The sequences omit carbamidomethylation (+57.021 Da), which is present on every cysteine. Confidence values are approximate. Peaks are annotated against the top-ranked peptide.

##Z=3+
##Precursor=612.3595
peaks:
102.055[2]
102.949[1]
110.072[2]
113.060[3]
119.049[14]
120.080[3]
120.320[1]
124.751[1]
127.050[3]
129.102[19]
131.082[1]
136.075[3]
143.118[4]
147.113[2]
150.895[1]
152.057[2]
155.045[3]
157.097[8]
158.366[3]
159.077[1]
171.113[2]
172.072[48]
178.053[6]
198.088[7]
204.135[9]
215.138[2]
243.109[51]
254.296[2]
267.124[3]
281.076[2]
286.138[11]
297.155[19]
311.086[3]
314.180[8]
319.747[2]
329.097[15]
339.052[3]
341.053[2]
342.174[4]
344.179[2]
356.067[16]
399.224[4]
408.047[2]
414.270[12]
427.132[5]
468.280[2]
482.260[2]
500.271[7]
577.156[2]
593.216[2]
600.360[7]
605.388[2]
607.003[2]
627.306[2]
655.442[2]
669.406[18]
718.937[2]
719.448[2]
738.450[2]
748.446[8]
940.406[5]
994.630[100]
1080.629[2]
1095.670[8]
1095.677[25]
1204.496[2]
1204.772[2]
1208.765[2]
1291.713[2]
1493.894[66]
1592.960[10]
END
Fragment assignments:
ion	m/z
immonium E	102.06
y(1)-18	129.10
int AV-28	143.12
y(1)	147.11
b(2)-17	155.05
int VG	157.10
int AV	171.11
b(2)	172.07
y(2)	204.14
int LT	215.14
b(3)	243.11
int GVE	286.14
a(4)	314.18
b(4)	342.17
int ELT	344.18
int GVEL	399.22
y(4)	414.27
int PLEK	468.28
b(7)	627.31
y(12)(2+)	669.41
y(13)(2+)	718.94
y(14)-18(2+)	738.45
y(9)	994.63
y(10)	1095.68
y(11)	1208.77
y(14)	1493.89
y(15)	1592.96
Call: GNAVGVELTPLEKLPIGK, 99%
PTMs: none; Formula: C83H143N21O25; Theoretical neutral mass: 1834.0564 Da; Precursor error: +0.1 ppm; Bonds covered: 11 of 17; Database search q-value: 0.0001; Source protein: 1-deoxy-D-xylulose-5-phosphate synthase (dxs, Q8XE76); Order taken from the database: G1-N2, P10-L14, P15-I16

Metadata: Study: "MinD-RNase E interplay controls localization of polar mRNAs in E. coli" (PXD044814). Species: Escherichia coli. Minicells purified and lysed; anti-GFP pull-down of MS2-GFP-bound mRNA-protein complexes; on-bead trypsin digestion, C18 stage tips; nano-UPLC (Easy-nLC1000) 240-min gradient on Q Exactive Plus, HCD; MaxQuant/Perseus analysis. Conditions of this sample: strain: chi1488 (minicell-producing); material: minicells (cell poles); extract: anti-GFP pull-down of MS2-GFP-bound RNA, on-bead tryptic digest. Proteins were subjected to digestion with trypsin. The instrument used was Q Exactive Plus. Multiply charged fragments may be listed at their singly charged m/z, since the data were charge-deconvoluted.